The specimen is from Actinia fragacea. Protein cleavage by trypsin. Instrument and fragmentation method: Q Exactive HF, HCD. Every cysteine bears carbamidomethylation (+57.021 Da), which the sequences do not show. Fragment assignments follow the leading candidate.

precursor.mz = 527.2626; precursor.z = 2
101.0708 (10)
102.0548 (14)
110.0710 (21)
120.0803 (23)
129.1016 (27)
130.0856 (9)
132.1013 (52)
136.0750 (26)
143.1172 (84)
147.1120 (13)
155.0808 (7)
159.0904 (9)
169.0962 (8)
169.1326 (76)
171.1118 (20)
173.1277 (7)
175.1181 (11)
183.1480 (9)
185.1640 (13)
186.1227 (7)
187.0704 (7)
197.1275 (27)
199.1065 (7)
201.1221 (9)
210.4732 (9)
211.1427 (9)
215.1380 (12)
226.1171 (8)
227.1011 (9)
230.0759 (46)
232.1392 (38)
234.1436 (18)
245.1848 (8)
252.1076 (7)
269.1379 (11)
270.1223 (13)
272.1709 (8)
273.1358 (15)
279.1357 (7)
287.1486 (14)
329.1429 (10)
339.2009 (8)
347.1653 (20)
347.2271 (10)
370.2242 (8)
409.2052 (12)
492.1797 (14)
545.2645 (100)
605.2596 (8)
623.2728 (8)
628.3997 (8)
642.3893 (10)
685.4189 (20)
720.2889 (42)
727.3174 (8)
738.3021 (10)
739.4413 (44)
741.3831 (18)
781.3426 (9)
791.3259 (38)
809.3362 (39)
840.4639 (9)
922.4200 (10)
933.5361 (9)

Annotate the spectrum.
102.0548: a1
110.0710: imm H
132.1013: y1
187.0704: b2
245.1848: y2
492.1797: b5-H2O
605.2596: b6-H2O
623.2728: b6
720.2889: b7-H2O
738.3021: b7
781.3426: a8
791.3259: b8-H2O
809.3362: b8
922.4200: b9

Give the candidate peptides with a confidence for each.
  EGEGHLDALL (0.99)